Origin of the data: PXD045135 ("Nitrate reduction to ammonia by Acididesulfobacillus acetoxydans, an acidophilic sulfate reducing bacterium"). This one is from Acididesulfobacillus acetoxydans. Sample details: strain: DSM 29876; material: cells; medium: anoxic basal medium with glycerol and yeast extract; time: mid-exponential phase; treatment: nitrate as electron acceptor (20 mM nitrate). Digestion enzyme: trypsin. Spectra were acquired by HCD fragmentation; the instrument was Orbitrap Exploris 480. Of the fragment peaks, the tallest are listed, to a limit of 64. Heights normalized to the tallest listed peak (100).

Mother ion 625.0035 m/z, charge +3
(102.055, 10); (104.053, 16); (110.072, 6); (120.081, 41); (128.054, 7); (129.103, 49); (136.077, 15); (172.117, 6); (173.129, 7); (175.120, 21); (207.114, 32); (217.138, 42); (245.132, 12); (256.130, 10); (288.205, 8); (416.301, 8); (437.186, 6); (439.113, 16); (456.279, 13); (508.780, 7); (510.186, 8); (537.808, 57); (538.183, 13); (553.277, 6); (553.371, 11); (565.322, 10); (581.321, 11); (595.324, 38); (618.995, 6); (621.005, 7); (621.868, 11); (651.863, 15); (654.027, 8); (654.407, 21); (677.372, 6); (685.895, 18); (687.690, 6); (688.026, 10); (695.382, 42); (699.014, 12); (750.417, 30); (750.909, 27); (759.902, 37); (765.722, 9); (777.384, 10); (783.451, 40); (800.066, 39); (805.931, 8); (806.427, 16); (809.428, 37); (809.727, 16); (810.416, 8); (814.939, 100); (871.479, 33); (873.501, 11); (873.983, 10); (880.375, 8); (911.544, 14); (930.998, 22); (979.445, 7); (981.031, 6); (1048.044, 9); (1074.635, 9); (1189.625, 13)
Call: MLEEQLLKERLEGER
How sure: near certain
Mods: none; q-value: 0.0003; Neutral mass: 1871.989 Da; Residues the ladder does not order: K8-E14
Annotated peaks:
y1 175.120
y8++ 508.780
y9++ 565.322
y10++ 621.868
y11++ 685.895
y12++ 750.417
y13++ 814.939
y14++ 871.479
y14+++ 581.321
b2 245.132
y13-H2O++ 805.931
y13-NH3++ 806.427
a2 217.138
precursor-H2O+++ 618.995
imm. E 102.055
imm. M 104.053